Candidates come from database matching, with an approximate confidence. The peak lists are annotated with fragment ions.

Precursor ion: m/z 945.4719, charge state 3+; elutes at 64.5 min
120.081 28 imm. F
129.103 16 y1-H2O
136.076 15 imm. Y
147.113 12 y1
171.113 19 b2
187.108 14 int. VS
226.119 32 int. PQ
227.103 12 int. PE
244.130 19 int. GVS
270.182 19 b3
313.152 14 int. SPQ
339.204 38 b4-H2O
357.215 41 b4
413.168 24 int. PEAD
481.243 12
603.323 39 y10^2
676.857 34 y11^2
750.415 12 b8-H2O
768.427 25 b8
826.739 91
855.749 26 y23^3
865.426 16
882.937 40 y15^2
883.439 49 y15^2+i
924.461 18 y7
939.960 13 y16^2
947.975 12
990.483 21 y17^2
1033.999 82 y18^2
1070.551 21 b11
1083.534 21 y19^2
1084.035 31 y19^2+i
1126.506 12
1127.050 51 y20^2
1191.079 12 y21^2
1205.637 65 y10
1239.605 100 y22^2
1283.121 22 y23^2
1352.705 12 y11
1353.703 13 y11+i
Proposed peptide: IGVSPQSVSTNPEADFPALYRPMTEK
ID confidence: 0.99
Formula: C125H196N32O41S | Theoretical neutral mass: 2833.3956 Da | Mass error: -0.6 ppm | Share of listed intensity explained: 88% | Observed mass: 2833.394 Da

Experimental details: Recorded for this sample: organism: mouse cecal microbiota; treatment: 100% U-13C glucose labelling; medium: deoxygenated M9 medium with 0.3 g/L sodium thioglycolate; setting: anaerobic incubation. Digestion: trypsin. MS2 spectra: HCD, acquired on Orbitrap Fusion Lumos.